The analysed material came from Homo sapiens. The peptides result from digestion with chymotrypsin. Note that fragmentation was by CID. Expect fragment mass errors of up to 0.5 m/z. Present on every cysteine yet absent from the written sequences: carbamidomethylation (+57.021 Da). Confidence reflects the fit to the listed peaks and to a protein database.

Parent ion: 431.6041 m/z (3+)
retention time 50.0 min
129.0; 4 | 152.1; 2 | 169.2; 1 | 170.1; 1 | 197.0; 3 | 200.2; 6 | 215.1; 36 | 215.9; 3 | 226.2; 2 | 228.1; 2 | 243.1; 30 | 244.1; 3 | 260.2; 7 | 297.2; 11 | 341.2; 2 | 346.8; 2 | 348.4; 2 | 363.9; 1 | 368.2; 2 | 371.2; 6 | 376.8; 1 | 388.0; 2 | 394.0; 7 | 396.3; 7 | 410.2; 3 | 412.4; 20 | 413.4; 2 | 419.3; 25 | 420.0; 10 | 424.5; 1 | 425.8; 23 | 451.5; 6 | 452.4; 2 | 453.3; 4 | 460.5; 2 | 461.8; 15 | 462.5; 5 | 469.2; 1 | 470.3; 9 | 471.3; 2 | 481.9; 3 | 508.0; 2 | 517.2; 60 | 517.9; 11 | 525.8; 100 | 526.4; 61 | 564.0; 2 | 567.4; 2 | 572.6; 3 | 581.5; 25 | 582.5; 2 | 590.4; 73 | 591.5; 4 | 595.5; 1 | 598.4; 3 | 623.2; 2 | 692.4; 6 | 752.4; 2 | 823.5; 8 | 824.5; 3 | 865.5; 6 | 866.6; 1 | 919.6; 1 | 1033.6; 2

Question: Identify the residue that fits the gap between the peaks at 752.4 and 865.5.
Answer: Taking the difference yields 113.1, in agreement with leucine or isoleucine (L/I), residue mass 113.1.

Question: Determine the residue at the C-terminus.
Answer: Leucine or isoleucine, L/I.

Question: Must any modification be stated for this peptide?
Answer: None.

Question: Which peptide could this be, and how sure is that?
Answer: LEQVPKGLPAKL
Probability: 99%

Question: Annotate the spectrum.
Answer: {"a2": 215.1, "b2": 243.1, "y2": 260.2, "b3": 371.2, "y4-H2O": 410.2, "y8^2+": 412.4, "p-H2O^3+": 425.8, "y9^2+": 461.8, "b4": 470.3, "b4 isotope": 471.3, "b9^2+": 481.9, "b10^2+": 517.2, "y10^2+": 525.8, "b5": 567.4, "b11^2+ or y11-H2O^2+": 581.5, "y11^2+": 590.4, "y6": 598.4, "b7": 752.4, "y8": 823.5, "y8 isotope": 824.5, "b8": 865.5, "b8 isotope": 866.6, "b10": 1033.6}

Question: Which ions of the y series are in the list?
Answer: y2, y6, y8, y9, y10 and y11.

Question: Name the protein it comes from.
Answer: Monocyte differentiation antigen CD14 (CD14, P08571), residues 288 to 299.

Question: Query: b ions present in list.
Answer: b2, b3, b4, b5, b7, b8, b9 and b10.